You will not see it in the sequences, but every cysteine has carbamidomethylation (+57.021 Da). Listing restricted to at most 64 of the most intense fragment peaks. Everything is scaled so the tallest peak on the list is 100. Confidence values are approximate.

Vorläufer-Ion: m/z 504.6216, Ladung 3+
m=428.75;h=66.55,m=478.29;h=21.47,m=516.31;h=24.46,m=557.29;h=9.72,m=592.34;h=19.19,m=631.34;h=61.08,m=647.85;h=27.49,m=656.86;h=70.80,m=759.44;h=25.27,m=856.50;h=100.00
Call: AKELDVPKDIVER
Estimated probability: 99%
Chemical formula: C66H114N18O22 | Calculated mass: 1510.8355 Da | Share of listed intensity explained: 100% | Bond coverage: 7 of 12 | Order not shown by the fragments: A1-K2, L4-D5, I10-R13
Interpreted peaks: {"y(7)": 856.50, "y(11)^2": 656.86, "y(7)^2": 428.75, "y(5)": 631.34, "y(11)-18^2": 647.85, "y(6)": 759.44, "y(4)": 516.31, "y(8)^2": 478.29, "y(10)^2": 592.34, "b(5)": 557.29}

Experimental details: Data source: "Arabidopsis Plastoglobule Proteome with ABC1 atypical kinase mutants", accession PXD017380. The biological source of the sample is Arabidopsis thaliana. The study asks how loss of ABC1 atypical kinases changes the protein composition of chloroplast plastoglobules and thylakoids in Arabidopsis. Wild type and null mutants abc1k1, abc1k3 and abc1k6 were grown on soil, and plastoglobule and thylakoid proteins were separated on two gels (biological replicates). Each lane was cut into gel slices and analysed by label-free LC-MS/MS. The sample: strain: Col-0; time: 2.5 weeks growth; medium: soil, 16 hour photoperiod. Proteolytic enzyme: trypsin. Instrument of acquisition: Q Exactive.